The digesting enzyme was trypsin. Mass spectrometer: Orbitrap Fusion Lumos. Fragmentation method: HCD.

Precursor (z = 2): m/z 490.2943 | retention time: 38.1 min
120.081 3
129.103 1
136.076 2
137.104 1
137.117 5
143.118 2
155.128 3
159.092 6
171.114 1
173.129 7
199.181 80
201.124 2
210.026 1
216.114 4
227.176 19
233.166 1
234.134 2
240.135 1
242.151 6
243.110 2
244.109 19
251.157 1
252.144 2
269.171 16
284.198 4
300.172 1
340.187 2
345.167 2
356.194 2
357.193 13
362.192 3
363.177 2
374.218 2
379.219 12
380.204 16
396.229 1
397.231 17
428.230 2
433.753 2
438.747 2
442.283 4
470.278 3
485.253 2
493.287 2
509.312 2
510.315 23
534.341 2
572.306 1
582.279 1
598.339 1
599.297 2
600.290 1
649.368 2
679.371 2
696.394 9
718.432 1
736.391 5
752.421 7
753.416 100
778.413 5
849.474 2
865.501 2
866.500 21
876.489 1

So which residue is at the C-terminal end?
Lysine (K)

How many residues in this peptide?
8 residues in total.

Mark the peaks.
y6 753.416
a2 199.181
y4 510.315
y7 866.500
b2 227.176
internal GW 244.109
y3 397.231
y2 269.171
y3-NH3 380.204
internal LGW 357.193
y3-H2O 379.219
y5 696.394
immonium W 159.092
internal IQ 242.151
y1-H2O 137.117
y6-NH3 736.391
b3 284.198
internal GW-CO 216.114
a4 442.283
b4 470.278
y1 155.128
y4-NH3 493.287
internal GWIQ 485.253
y2-NH3 252.144
internal QN 243.110
internal IQN 356.194
y5-NH3^2+ 340.187
internal LG-CO 143.118
y7^2+ 433.753
internal WIQ 428.230
y7-NH3 849.474
y5-NH3 679.371
internal LG 171.114
internal WI 300.172

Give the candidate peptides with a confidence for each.
LLGWIQNK(+8)
Posterior probability: 99%
Not ruled out: -

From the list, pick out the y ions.
y1, y2, y3, y4, y5, y6 and y7.

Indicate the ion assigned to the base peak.
m/z 753.416 is y6: the last 6 residues (GWIQNK), charge 1+.

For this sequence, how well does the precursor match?
The computed m/z is 490.2944; the error is therefore -0.2 ppm.

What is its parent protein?
Filamin-A (FLNA, P21333), residues 172 to 179; it is shared, with other genes numbering 2.